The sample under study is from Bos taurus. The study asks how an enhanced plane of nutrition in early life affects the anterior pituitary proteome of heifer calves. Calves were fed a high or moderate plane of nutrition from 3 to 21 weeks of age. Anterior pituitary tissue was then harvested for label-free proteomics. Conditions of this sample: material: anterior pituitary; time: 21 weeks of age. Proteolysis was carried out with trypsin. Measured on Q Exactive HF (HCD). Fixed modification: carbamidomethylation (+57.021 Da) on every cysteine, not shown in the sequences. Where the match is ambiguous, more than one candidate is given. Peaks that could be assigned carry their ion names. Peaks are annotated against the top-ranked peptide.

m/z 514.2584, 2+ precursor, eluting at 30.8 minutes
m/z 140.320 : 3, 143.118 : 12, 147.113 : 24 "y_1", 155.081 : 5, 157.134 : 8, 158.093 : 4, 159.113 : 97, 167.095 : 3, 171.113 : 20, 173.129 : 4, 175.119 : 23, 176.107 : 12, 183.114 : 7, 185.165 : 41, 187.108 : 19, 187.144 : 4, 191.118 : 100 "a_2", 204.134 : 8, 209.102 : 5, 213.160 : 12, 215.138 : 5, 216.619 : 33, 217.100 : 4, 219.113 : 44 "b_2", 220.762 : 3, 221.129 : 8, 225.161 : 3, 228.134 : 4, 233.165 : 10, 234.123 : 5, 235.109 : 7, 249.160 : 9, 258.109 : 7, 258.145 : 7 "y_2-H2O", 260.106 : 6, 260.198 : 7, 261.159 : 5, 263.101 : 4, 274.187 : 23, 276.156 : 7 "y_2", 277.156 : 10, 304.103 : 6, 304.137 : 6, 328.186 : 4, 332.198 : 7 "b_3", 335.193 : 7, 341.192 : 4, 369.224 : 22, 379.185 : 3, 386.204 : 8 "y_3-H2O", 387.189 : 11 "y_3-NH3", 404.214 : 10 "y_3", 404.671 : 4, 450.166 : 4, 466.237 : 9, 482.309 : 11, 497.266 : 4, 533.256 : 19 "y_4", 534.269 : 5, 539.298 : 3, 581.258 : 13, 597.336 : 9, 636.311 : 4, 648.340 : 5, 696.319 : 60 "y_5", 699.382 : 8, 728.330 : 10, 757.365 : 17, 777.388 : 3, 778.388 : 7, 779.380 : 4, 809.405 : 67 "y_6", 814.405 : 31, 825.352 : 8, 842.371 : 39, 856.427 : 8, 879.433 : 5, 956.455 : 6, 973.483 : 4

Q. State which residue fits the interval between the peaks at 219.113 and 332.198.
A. Observed difference: 113.085. Matching residue: leucine or isoleucine (L/I). Residue mass: 113.084.

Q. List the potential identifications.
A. {"AFLYEQEK": "99%"}
Likely co-fragmented peptide: SVNFDMTSK [z=2] - b_2 = 187.108, y_3 = 335.193, y_4 = 466.237, y_5 = 581.258, y_6 = 728.330, y_7 = 842.371